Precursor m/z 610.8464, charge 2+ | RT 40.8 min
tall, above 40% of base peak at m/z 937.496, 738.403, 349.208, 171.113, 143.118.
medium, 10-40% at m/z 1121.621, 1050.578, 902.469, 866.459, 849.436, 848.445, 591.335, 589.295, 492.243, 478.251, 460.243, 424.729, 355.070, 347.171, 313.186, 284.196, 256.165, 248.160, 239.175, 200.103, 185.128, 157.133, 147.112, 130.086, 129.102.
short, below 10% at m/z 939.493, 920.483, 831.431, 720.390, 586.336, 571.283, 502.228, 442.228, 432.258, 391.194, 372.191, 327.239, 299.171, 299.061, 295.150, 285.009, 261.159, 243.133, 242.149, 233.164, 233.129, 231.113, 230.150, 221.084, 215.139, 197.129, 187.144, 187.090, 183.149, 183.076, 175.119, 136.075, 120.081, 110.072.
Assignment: VAIAQFIETTK (0.99)
Mods: none
Theoretical neutral mass: 1219.6812 Da
Mass error: -2.4 ppm
Intensity explained: 76%
Bond coverage: 10 of 10
Source protein: Tyrosine-protein phosphatase non-receptor type 6 (PTPN6, P29350)
Protein positions: 510-520
Organism: Homo sapiens
Precursor neutral mass: 1219.678 Da
Residues the ladder does not order: none
Fragment matches: 147.112 -> y1, 248.160 -> y2, 349.208 -> y3, 478.251 -> y4, 591.335 -> y5, 738.403 -> y6, 866.459 -> y7, 937.496 -> y8, 1050.578 -> y9, 1121.621 -> y10, 171.113 -> b2, 284.196 -> b3, 129.102 -> y1-H2O, 130.086 -> y1-NH3, 230.150 -> y2-H2O, 460.243 -> y4-H2O, 720.390 -> y6-H2O, 848.445 -> y7-H2O, 849.436 -> y7-NH3, 424.729 -> y7-H2O++, 143.118 -> a2, 157.133 -> internal AI-CO, 185.128 -> internal AI, 200.103 -> internal AQ, 215.139 -> internal IE-CO, 233.164 -> internal FI-CO, 243.133 -> internal IE, 256.165 -> internal AIA, 261.159 -> internal FI, 313.186 -> internal IAQ, 347.171 -> internal AQF, 120.081 -> immonium F

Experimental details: Taxonomy: Homo sapiens. MS2 fragmentation method: HCD.